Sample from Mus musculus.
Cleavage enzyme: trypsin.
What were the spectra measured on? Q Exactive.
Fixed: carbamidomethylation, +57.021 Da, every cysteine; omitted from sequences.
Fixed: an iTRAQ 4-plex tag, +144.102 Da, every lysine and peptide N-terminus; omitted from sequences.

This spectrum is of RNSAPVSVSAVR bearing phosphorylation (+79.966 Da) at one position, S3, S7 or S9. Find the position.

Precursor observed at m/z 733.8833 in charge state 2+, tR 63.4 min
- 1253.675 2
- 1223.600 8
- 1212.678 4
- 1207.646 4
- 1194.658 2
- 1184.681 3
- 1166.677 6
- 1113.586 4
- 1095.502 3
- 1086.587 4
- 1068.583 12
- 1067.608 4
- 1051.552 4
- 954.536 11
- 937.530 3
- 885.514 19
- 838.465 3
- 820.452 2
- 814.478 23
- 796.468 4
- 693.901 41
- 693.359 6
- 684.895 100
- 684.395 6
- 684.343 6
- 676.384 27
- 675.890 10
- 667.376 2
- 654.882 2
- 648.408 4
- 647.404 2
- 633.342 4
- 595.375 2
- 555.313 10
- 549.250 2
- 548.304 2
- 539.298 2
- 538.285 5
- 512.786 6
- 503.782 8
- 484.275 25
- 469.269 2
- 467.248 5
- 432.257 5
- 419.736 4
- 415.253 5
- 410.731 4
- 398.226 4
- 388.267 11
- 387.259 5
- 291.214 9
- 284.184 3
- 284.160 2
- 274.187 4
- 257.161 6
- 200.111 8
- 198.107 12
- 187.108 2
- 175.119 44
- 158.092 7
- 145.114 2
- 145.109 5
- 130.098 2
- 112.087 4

The modified site is S3, giving RNS(ph)APVSVSAVR. y8 at 814.478 and y9 at 885.514 will fit S3 but will not fit S7. On the basis of y4 at 432.257, y8 at 814.478 and y9 at 885.514, the site that fits is S3, not S9.

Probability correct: 0.99
Peak labels:
R-NH3 immonium: 112.087
whole tag: 145.109
y1-NH3: 158.092
y1: 175.119
internal VS: 187.108
y2-NH3: 257.161
y2: 274.187
internal PVS: 284.160
a2: 387.259
b2-NH3: 398.226
b2: 415.253
b7-H3PO4^2: 419.736
y4: 432.257
b8-H3PO4^2: 469.269
b3-H3PO4: 484.275
b9-H3PO4^2: 512.786
b10-H3PO4^2: 548.304
b4-H3PO4: 555.313
precursor-H3PO4^2: 684.895
y8-H2O: 796.468
y8: 814.478
b7-H3PO4: 838.465
y9: 885.514
b8-H3PO4: 937.530
y10-H3PO4: 954.536
y11-H3PO4: 1068.583